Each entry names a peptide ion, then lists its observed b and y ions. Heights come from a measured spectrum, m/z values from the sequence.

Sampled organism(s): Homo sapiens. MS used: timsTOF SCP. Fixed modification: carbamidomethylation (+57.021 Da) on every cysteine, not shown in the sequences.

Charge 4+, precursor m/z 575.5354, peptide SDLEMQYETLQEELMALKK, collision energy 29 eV
275.208:64.3 y2
388.292:58.9 y3
445.193:62.5 b4
459.329:7.7 y4
545.302:53.6 y9++
576.233:38.1 b5
590.369:42.3 y5
601.844:100.0 y10++
652.368:36.9 y11++
703.453:32.7 y6
704.292:38.7 b6
716.889:43.5 y12++
798.421:61.9 y13++
867.355:30.3 b7
992.492:27.4 y16++
1089.597:45.8 y9

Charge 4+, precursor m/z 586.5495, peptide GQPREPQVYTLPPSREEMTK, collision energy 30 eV
537.766:100.0 y9++
594.308:31.0 y10++
726.364:42.4 y12++
793.387:22.9 y6
977.472:34.3 y8
1074.525:12.9 y9
1288.657:35.2 y11

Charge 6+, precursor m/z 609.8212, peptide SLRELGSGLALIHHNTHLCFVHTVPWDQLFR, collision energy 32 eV
322.187:85.1 y2
435.271:100.0 y3
481.248:89.6 y7++
486.267:85.1 b4
563.330:78.2 y4
599.351:65.5 b5
656.373:43.7 b6
678.357:78.2 y5
800.426:62.1 b8
864.436:63.2 y6
961.489:58.6 y7
984.547:79.3 b10

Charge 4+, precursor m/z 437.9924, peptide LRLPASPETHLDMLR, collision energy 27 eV
192.142:5.3 b3++
240.668:3.1 b4++
270.192:35.7 b2
288.203:8.9 y2
319.703:2.9 b6++
324.181:5.4 y5++
368.229:2.6 b7++
383.277:86.5 b3
392.710:31.3 y6++
419.243:40.3 y3
443.234:24.3 y7++
480.329:5.6 b4
507.755:14.4 y8++
534.270:76.1 y4
551.366:77.5 b5
556.282:38.6 y9++
599.798:5.6 y10++
638.398:24.0 b6
647.354:100.0 y5
731.380:2.2 b13++
784.413:46.3 y6
885.461:31.3 y7
965.541:1.9 b9
1014.504:21.6 y8
1111.556:0.4 y9

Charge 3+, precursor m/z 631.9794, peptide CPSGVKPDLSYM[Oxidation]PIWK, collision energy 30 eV
258.091:40.4 b2
333.192:40.9 y2
345.123:31.0 b3
477.739:53.2 b9++
501.213:30.4 b5
521.255:45.6 b10++
543.329:44.4 y4
602.787:30.4 b11++
629.308:5.8 b6
633.315:100.0 y10++
676.305:43.3 b12++
690.364:59.7 y5
697.363:56.2 y11++
775.408:41.5 y13++
781.373:25.1 b14++
818.924:35.1 y14++
841.387:37.4 b8
853.428:32.7 y6
867.450:43.3 y15++
940.460:30.4 y7
954.471:33.3 b9
1265.623:26.3 y10

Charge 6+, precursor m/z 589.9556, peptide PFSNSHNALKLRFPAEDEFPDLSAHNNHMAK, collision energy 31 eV
245.128:55.9 b2
332.160:43.2 b3
392.672:68.7 b7++
426.201:62.7 y7++
446.203:59.3 b4
461.719:73.7 y8++
486.249:100.0 y4
505.235:47.5 y9++
533.235:49.1 b5
548.780:89.0 b10++
561.777:98.3 y10++
619.291:62.7 y11++
667.817:59.3 y12++
683.373:57.6 b12++
741.351:77.1 y13++
922.431:44.9 y8
962.987:59.3 b17++
1009.463:44.1 y9
1027.508:98.3 b18++

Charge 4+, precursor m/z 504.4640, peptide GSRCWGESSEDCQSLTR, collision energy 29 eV
276.167:66.4 y2
389.251:24.2 y3
461.193:16.2 b4
476.283:100.0 y4
548.240:14.7 y9++
604.341:21.8 y5
626.238:18.3 b11++
647.272:23.9 b5
704.293:42.5 b6
764.372:6.2 y6
833.336:20.3 b7
879.399:21.8 y7
920.368:13.3 b8
979.410:15.6 y16++

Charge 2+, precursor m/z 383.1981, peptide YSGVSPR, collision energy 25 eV
251.103:5.4 b2
308.124:6.8 b3
359.204:20.4 y3
458.272:19.0 y4
515.294:82.6 y5
602.326:100.0 y6

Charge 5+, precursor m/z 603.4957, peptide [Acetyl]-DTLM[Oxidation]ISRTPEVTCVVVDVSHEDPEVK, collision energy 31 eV
246.181:61.0 y2
427.206:63.4 y7++
470.722:73.7 y8++
472.277:23.0 y4
520.256:57.8 y9++
577.770:41.8 y10++
627.304:100.0 y11++
676.838:37.1 y12++
716.346:26.8 y6
726.372:66.7 y13++
853.405:41.8 y7
1154.532:25.8 y10

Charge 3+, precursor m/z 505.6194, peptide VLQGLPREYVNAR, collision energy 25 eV
502.767:48.7 y8++
559.309:44.9 y9++
587.820:100.0 y10++
651.849:48.3 y11++
708.391:20.5 y12++

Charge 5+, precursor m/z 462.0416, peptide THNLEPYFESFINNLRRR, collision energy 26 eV
239.114:53.1 b2
331.220:43.1 y2
353.157:57.7 b3
414.749:55.4 y6++
466.241:100.0 b4
471.291:76.9 y7++
544.825:62.3 y8++
588.341:66.9 y9++
595.283:46.9 b5
726.397:42.3 y11++
807.929:56.2 y12++
855.400:43.8 b7

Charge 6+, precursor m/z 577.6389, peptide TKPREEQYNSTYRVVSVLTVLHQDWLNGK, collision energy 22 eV
318.177:61.5 y3
435.227:97.8 b7++
499.246:84.6 y8++
516.759:100.0 b8++
555.788:90.1 y9++
617.341:86.8 y5
655.846:52.7 y11++
712.388:89.0 y12++
860.426:53.9 y7

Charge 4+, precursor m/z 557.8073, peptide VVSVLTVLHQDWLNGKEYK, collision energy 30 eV
199.144:32.1 b2
286.176:14.8 b3
310.176:25.6 y2
369.693:38.3 y6++
439.219:72.6 y3
519.274:17.0 y8++
567.314:42.2 y4
576.788:36.5 y9++
624.335:100.0 y5
640.817:31.1 y10++
709.347:38.6 y11++
738.378:63.9 y6
765.889:42.2 y12++
815.423:30.7 y13++
851.462:24.5 y7
865.947:52.0 y14++
922.489:96.7 y15++
972.023:34.7 y16++
1015.539:30.7 y17++
1037.542:10.1 y8
1152.568:13.0 y9
1191.673:11.9 b11
1280.627:17.7 y10

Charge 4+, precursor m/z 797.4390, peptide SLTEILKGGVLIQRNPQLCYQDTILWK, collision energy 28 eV
613.797:52.3 y9++
670.339:100.0 y10++
676.911:69.2 b13++
775.435:19.2 y6
903.493:34.6 y7
981.996:50.0 y15++
1061.096:33.1 b19++
1066.557:56.2 y8
1201.636:59.2 y20++